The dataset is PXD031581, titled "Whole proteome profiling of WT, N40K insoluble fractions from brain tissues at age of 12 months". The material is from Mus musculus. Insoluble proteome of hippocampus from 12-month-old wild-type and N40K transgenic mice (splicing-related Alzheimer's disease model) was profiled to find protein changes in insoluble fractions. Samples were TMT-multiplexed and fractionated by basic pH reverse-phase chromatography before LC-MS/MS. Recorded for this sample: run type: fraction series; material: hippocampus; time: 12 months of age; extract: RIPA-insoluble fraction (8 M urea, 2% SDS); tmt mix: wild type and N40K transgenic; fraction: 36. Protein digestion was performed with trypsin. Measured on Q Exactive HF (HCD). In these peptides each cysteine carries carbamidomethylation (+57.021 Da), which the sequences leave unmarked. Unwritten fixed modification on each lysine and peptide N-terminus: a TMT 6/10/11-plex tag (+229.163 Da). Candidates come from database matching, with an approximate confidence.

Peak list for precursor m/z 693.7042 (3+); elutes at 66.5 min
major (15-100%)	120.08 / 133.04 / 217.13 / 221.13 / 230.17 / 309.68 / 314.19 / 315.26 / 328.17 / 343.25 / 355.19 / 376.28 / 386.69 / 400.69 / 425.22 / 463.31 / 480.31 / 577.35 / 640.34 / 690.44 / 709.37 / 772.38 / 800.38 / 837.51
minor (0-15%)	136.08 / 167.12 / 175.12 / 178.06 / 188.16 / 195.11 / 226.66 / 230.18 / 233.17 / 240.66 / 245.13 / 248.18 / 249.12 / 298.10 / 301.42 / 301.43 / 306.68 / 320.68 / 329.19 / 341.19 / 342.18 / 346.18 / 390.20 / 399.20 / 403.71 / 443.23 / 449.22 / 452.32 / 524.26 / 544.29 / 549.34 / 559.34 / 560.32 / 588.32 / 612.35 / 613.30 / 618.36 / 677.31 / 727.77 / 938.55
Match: IHCCPPFTFLNSK
Probability: 99%
PTMs: only the fixed ones | Elemental formula: C89[13C]8H149N21[15N]2O23S2 | Explained intensity: 69% | Precursor neutral mass: 2078.091 Da | Termini: one end was not made by the enzyme | Order not fixed by the main ion series: P6-F7
Peak identities: y1 (376.28); y2 (463.31); y3 (577.35); y4 (690.44); y5 (837.51); y6 (938.55); b1 (343.25); b2 (480.31); b2^2+ (240.66); b3 (640.34); b3^2+ (320.68); b4 (800.38); b4^2+ (400.69); b5^2+ (449.22); y3-H2O (559.34); y3-NH3 (560.32); a1 (315.26); a2 (452.32); a3 (612.35); a4 (772.38); PP-CO internal (167.12); PP internal (195.11); PF-CO internal (217.13); FT-CO internal (221.13); PF internal (245.13); FT internal (249.12); HC internal (298.10); PFT-H2O internal (328.17); PPF internal (342.18); PFT internal (346.18); PPFT internal (443.23); imm F (120.08); imm C(cam) (133.04); cleaved tag (230.17)